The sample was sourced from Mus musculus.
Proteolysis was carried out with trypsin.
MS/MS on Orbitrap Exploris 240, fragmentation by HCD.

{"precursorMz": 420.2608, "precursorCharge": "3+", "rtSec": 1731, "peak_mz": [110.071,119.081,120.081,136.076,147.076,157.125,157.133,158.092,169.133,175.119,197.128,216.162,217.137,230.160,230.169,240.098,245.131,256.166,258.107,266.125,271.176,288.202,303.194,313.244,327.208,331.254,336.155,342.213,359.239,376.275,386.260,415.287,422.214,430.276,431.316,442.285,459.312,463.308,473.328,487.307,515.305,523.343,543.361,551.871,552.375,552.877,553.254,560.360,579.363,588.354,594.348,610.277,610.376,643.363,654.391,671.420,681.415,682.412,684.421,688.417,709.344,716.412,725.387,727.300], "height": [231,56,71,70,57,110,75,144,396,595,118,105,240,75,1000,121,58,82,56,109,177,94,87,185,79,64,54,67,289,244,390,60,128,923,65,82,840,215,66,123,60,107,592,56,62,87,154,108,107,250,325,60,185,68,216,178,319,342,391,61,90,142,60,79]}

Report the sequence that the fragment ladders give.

With a charge of 3+, the precursor at m/z 420.2608 amounts to 1257.761 Da as a neutral molecule.

y series (read from the C-terminus; start 19.018, water plus a proton):
y1 175.119: +156.101 = R
y2 288.202: +113.083 = L/I
y3 359.239: +71.037 = A
y4 430.276: +71.037 = A
y5 543.361: +113.085 = L/I
y6 671.420: +128.059 = Q
Step from the final y ion to the whole peptide (MH+): 587.35 = an unassigned stretch

b ladder, starting at 1.007 for a proton, read from the N-terminus:
b2 459.312: +458.305 = a gap that may be K(+229.16) + T (this step gives no order)
b3 588.354: +129.042 = E
b4 716.412: +128.058 = Q

These singly charged ions give only part of the sequence: <gap 458.305>EQLAALR. Each L may be isoleucine.

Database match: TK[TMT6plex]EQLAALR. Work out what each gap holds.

- TK[TMT6plex]: calculated 458.306, observed 458.305
Peptide mass: 1257.761 Da (calculated).

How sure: confident
Interpreted peaks: y1 (175.12); y2 (288.20); y3 (359.24); y4 (430.28); y5 (543.36); y6 (671.42); y8^2 (579.36); b2 (459.31); b2^2 (230.16); b3 (588.35); b4 (716.41); y1-NH3 (158.09); y2-NH3 (271.18); y3-NH3 (342.21); y6-NH3 (654.39); b2-NH3 (442.29); a2 (431.32); a3 (560.36); a4 (688.42); int. EQ-H2O (240.10); int. LAA (256.17); int. EQ (258.11); int. K[TMT6plex]E (487.31); intact tag (230.17)